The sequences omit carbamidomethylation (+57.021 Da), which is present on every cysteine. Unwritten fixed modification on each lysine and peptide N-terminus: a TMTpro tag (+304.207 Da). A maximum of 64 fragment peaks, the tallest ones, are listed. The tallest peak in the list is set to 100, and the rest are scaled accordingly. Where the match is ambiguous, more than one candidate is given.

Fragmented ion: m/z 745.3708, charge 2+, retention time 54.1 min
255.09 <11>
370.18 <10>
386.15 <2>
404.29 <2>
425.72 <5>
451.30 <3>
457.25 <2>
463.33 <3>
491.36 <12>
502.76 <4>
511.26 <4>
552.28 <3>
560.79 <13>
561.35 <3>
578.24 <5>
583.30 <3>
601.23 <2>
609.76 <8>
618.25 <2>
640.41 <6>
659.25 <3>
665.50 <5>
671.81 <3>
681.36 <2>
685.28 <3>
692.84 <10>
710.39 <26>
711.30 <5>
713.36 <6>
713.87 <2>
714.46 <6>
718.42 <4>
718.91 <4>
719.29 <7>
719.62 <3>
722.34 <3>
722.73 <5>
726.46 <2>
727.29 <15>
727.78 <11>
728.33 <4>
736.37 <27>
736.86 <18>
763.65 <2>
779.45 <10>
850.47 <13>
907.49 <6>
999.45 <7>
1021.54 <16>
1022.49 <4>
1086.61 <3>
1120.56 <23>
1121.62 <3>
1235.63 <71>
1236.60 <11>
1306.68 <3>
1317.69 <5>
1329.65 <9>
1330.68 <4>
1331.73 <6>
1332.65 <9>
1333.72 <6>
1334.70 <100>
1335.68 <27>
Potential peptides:
- WSSNAGNVDVH	firm, 99%
Mods: only the fixed ones
Formula: C58[13C]7H97N17[15N]2O21
Bond coverage: 10 of 10
Termini: one end was not made by the enzyme
Stretches of unproven order: none
Marked peaks:
y2	255.09
y3	370.18
y5	583.30
y6	640.41
y10	999.45
b1	491.36
b2	578.24
b3	665.50
b4	779.45
b5	850.47
b6	907.49
b7	1021.54
b8	1120.56
b9	1235.63
b10	1334.70
y4-H2O	451.30
b10-NH3	1317.69
a1	463.33
a10	1306.68
parent-H2O++	736.37
b7 isotope	1022.49
b8 isotope	1121.62
b9 isotope	1236.60
b10 isotope	1335.68

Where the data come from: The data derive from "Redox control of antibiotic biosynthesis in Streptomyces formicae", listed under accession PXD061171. The sample under study is from Streptomyces formicae. Recorded for this sample: material: whole-cell biomass; medium: SFM agar; time: 5 days growth. Digestion: trypsin. Note that the data were acquired on Orbitrap Eclipse with CID fragmentation. Fragments were measured at unit resolution, so match them within 0.5 m/z.